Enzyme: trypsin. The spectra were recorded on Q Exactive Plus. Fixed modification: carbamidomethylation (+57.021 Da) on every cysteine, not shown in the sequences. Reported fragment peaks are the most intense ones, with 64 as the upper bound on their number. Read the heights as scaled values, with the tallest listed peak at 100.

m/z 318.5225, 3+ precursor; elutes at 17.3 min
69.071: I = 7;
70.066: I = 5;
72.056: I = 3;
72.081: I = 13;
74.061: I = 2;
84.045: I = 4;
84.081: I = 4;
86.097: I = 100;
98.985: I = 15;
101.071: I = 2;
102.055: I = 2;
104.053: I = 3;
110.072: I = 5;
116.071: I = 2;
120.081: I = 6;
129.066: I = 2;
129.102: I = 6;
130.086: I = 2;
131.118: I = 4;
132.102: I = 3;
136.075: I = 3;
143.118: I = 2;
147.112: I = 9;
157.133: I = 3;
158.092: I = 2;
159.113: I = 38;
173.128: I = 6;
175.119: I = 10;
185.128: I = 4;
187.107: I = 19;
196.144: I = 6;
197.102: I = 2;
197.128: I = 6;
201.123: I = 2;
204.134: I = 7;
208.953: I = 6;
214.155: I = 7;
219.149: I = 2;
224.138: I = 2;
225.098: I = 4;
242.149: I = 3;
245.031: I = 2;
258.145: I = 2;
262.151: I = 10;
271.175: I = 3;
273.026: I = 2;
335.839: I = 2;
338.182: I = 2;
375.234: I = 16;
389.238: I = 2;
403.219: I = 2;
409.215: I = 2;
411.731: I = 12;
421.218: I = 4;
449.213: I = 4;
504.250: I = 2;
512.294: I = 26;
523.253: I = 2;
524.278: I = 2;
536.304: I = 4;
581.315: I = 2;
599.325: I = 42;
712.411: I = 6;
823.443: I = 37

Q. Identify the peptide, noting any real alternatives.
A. IQISHISR
Reliability: secure

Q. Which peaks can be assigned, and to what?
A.
84.045,immonium Q-NH3
86.097,immonium L/I
101.071,immonium Q
110.072,immonium H
158.092,y1-NH3
173.128,int(IS-CO)
175.119,y1
197.102,int(SH-CO)
201.123,int(IS)
214.155,a2
224.138,b2-H2O
225.098,int(SH)
242.149,b2
262.151,y2
338.182,int(ISH)
375.234,y3
411.731,y7-H2O²⁺
512.294,y4
581.315,y5-H2O
599.325,y5
712.411,y6
823.443,y7-NH3

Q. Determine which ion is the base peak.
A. The annotation at m/z 86.097 is immonium L/I, which stands for the immonium ion of leucine or isoleucine.